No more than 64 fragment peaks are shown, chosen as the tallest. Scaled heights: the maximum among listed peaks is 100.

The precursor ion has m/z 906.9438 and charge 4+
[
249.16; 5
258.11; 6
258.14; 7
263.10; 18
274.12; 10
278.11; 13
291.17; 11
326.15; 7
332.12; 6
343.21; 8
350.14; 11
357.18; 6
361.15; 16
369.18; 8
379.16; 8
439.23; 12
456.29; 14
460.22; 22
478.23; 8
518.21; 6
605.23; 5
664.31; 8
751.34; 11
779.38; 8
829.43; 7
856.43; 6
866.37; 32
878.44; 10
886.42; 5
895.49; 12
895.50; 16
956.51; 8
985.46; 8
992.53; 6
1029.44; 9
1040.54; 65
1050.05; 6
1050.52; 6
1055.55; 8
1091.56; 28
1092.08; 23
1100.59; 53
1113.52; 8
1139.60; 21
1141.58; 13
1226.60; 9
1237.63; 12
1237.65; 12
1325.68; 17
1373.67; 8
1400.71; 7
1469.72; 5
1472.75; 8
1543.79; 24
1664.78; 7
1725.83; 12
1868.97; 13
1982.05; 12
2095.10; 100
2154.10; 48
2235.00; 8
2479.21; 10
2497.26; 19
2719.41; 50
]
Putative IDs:
1. [Carbamidomethyl]-YGTVWSDYVGGTQGDLEEIFLHPGESVIQVSGK, outside chance
Observed mass: 3623.746 Da
Ions assigned: internal GTV at 258.14, b2 at 278.11, y3 at 291.17, b3-H2O at 361.15, b3 at 379.16, b4-H2O at 460.22, b4 at 478.23, b5 at 664.31, b6 at 751.34, b7 at 866.37, b8 at 1029.44, y19-NH3^2+ at 1040.54, y11 at 1100.59, y21^2+ at 1141.58, y12 at 1237.65, y17 at 1868.97, y18 at 1982.05, y20 at 2154.10, y24-H2O at 2479.21, y24 at 2497.26

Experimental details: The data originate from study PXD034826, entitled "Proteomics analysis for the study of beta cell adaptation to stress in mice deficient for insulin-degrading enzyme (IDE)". In terms of species, the sample is from Mus musculus. Sample conditions: strain: NOD; material: pancreatic islets. For digestion, trypsin was used. Tandem mass spectra were obtained on timsTOF. Fragment peaks have been charge-reduced to 1+ wherever their charge could be determined.